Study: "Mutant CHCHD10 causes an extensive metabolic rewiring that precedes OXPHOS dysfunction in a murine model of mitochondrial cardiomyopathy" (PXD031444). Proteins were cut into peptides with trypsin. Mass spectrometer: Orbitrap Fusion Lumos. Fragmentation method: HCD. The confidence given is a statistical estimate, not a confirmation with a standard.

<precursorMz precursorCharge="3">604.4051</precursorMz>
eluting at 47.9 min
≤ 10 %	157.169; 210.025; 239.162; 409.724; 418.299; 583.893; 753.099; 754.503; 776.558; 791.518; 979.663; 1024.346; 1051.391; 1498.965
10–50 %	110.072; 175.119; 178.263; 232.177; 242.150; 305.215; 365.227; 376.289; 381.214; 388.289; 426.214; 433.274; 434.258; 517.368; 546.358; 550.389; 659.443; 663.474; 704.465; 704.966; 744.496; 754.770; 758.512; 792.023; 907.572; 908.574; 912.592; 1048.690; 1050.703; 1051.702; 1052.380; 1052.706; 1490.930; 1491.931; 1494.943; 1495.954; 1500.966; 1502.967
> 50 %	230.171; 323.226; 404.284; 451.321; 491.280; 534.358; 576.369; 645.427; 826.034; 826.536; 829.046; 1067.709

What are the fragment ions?
b1+ at 404.284 | b3+ at 645.427 | y1+ at 451.321 | y4+ at 1067.709 | y4++ at 534.358 | b4+ at 744.496 | whole tag at 305.215 | b2+ at 517.368 | a1+ at 376.289 | y7++ M+1 at 704.966 | y7++ at 704.465 | y5++ at 583.893

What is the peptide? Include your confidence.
{"(+304.21)-VIQVPSK(+304.21)K(+304.21)": 0.99}

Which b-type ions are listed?
b1, b2, b3 and b4.

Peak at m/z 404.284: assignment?
m/z 404.284: b1+, the first residue (V), charge 1+.

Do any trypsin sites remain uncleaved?
Total missed: 1 (after K7).

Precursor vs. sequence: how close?
With a calculated m/z of 604.4027, the error comes to +4.0 ppm.